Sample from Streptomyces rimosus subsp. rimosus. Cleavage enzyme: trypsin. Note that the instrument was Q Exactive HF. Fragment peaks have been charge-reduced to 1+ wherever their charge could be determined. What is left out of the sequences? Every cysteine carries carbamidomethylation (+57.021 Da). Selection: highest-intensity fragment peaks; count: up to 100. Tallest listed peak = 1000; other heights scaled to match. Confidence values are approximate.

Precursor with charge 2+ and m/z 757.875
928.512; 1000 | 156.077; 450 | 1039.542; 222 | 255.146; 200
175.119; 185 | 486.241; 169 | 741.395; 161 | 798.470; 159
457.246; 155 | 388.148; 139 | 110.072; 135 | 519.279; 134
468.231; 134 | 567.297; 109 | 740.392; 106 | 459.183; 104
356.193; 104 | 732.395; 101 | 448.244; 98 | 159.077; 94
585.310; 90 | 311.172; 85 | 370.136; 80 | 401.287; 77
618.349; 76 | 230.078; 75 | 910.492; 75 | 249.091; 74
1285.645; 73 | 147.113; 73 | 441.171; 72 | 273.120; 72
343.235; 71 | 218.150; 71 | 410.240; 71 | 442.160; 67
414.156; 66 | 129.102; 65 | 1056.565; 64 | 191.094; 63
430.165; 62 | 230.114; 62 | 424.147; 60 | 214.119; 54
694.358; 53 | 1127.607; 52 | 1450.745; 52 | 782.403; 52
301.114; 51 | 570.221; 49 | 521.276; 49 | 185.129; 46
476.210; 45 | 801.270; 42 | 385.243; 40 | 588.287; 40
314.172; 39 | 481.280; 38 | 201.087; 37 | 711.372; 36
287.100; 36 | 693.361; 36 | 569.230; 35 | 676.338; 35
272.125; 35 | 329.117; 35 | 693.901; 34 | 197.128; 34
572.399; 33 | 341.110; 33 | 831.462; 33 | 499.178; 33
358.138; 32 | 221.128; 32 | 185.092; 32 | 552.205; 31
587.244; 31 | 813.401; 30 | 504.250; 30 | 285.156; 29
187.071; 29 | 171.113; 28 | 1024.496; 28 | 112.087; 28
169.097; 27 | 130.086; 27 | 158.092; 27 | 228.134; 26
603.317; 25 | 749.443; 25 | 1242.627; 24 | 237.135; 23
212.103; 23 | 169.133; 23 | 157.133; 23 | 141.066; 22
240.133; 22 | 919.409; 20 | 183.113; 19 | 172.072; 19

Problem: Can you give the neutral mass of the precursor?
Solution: It is 1513.735 Da, since (m/z − 1.00728) × 2 gives that value.

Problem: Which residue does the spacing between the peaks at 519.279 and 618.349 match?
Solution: For a gap of 99.070, the match is valine (V), with residue mass 99.068.

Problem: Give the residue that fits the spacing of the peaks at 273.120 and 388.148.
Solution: Gap: 115.028 | Match: aspartate (D) | Residue mass: 115.027

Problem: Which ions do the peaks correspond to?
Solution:
ion	m/z
y1	147.113
y2	218.150
y4	448.244
y5	519.279
y6	618.349
y7	732.395
y8	831.462
y9	928.512
y10	1056.565
y11	1127.607
y12	1242.627
b2	159.077
b3	273.120
b4	388.148
b5	459.183
b6	587.244
y1-H2O	129.102
y1-NH3	130.086
y9-H2O	910.492
y10-NH3	1039.542
b2-H2O	141.066
b4-H2O	370.136
b5-H2O	441.171
b5-NH3	442.160
b6-H2O	569.230
b6-NH3	570.221
int(NVA)	285.156
int(GND)	287.100
int(NDA)	301.114
int(PVN)	311.172
int(GNDA)	358.138
int(PVNV)	410.240
int(PVNVA)	481.280

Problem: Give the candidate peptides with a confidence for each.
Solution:
1) TGNDAQPVNVATEAK (99%)